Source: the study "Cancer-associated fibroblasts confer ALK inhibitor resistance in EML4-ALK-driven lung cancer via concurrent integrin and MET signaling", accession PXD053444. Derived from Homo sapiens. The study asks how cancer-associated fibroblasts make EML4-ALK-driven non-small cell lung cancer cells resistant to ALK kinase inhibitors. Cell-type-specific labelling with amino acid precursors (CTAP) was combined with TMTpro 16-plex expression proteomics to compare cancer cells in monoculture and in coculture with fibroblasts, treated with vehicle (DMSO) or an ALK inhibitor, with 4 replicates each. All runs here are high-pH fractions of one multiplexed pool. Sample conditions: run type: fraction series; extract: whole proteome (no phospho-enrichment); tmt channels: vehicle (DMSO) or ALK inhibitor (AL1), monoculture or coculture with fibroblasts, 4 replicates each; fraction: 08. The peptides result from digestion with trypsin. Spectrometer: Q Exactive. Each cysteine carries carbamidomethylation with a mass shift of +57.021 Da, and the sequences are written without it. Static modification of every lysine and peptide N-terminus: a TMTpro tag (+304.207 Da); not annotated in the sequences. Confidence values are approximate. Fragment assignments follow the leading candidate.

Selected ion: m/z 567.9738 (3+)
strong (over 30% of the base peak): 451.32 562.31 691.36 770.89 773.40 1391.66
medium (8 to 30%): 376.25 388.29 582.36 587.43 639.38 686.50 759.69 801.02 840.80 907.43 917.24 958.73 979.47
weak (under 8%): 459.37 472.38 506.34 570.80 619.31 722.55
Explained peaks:
y1+ +K 451.32
y2+ +M 582.36
y3+ +G 639.38
y7++ 570.80
b1+ +A 376.25
b3+ +AD 562.31
b4+ +E 691.36
b6+ +SE 907.43
y8-H2O++ 619.31
Putative peptide: AADESERGMK, confident, 99%
Modifications: only the fixed ones
Error: -1.0 ppm
Bonds covered: 7 of 9
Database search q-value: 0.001
Observed mass: 1700.900 Da
Order not fixed by the main ion series: A2-D3, S5-E6